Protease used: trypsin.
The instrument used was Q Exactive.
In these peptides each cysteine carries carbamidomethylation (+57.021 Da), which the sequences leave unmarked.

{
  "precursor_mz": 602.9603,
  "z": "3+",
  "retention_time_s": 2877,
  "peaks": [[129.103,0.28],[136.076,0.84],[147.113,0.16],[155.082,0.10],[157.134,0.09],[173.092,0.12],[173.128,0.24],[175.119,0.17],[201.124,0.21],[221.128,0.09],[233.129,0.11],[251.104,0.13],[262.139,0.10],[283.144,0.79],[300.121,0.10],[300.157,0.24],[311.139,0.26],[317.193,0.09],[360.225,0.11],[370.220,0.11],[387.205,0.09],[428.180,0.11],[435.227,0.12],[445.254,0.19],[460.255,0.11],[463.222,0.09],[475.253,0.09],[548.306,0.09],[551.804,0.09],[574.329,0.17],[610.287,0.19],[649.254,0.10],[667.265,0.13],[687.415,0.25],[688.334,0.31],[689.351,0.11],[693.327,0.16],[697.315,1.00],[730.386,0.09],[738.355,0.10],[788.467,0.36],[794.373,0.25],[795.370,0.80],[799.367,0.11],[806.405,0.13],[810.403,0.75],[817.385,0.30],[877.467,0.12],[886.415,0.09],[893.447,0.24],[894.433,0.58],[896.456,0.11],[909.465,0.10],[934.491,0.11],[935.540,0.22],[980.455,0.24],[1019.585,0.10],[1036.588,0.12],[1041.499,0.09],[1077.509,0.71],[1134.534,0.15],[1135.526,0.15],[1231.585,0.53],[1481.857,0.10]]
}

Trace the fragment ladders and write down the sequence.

Precursor neutral mass is 1805.859 Da (m/z 602.9603, charge state 3+).

y series, C-terminal residue first, counted from water plus a proton (19.018):
y1 175.119: +156.101 = R
y3 317.193: +142.074 = possibly A + A
y4 445.254: +128.061 = Q
y6 688.334: +243.080 = possibly D + Q, or E + N (order not shown)
y7 817.385: +129.051 = E
y8 980.455: +163.070 = Y
y9 1077.509: +97.054 = P
y10 1134.534: +57.025 = G
y11 1231.585: +97.051 = P
From the end of the y ladder to the whole peptide (MH+): 575.28 = unidentified residues

b series from the N-terminal end, starting value H+ (1.007):
b? 300.157: +299.150 = possibly L/I + W (order not shown)
b? 463.222: +163.065 = Y
b? 730.386: +267.164 = unidentified residues

The complement of y 1231.585 lies 113.07 from b 463.222: L/I

These singly charged ions give only part of the sequence: [gap 299.150]YLPGPYE[gap 243.080]Q[gap 142.074]R. L is written for L/I.

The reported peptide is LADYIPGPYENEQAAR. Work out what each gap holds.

- LAD: calculated 299.148, observed 299.150
- NE: calculated 243.086, observed 243.080
- AA: calculated 142.074, observed 142.074
The whole peptide comes to 1805.858 Da, against 1805.859 measured.

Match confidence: 0.99
What each peak is:
- y1, 175.12
- y3, 317.19
- y4, 445.25
- y6, 688.33
- y7, 817.39
- y8, 980.46
- y9, 1077.51
- y10, 1134.53
- y11, 1231.59
- b3, 300.16
- b4, 463.22
- b7, 730.39
- y7-H2O, 799.37
- a2, 157.13
- a4, 435.23
- Imm-Y, 136.08
Probable second peptide in the scan: YFVGFDDNVK [z=2] - y1 147.11, b2 311.14, y3 360.23, y4 475.25, y7 794.37, y8 893.45